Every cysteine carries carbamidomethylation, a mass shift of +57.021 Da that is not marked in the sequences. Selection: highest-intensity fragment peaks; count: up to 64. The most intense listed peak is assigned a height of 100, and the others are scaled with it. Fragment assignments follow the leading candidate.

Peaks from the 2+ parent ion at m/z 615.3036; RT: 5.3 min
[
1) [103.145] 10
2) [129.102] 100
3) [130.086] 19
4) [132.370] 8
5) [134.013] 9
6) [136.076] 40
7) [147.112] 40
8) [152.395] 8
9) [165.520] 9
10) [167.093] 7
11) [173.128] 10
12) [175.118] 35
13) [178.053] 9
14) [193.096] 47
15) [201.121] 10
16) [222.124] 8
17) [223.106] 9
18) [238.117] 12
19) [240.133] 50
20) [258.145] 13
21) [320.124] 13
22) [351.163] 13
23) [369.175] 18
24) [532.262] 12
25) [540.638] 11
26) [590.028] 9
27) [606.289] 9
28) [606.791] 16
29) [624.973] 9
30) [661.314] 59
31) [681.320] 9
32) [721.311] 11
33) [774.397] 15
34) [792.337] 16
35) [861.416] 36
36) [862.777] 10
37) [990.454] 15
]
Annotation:
129.102	y1-H2O+
130.086	y1-NH3+
147.112	y1+
173.128	int SI-CO
201.121	int SI
222.124	b2-H2O+
223.106	b2-NH3+
240.133	b2+
258.145	y2-NH3+
351.163	b3-H2O+
369.175	b3+
532.262	y4+
606.289	prec-H2O++
606.791	prec-NH3++
661.314	y5+
774.397	y6+
861.416	y7+
990.454	y8+
Candidate peptides: {"[Gln->pyro-Glu]-QKESIEEQQK": "99%"}
Modifications: cyclisation to pyroglutamate on the N-terminus | Formula: C51H84N14O21 | Calculated mass: 1228.5935 Da | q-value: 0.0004 | Measured neutral mass: 1228.593 Da | Order taken from the database: Q1-K2, E7-Q9

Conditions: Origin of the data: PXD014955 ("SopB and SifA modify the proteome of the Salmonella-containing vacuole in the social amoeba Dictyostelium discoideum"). The study covers Dictyostelium discoideum and Salmonella enterica subsp. enterica serovar Typhimurium str. 14028S. Experimental condition: fraction: gel slice 3. For digestion, trypsin was used. Measured on Q Exactive (HCD).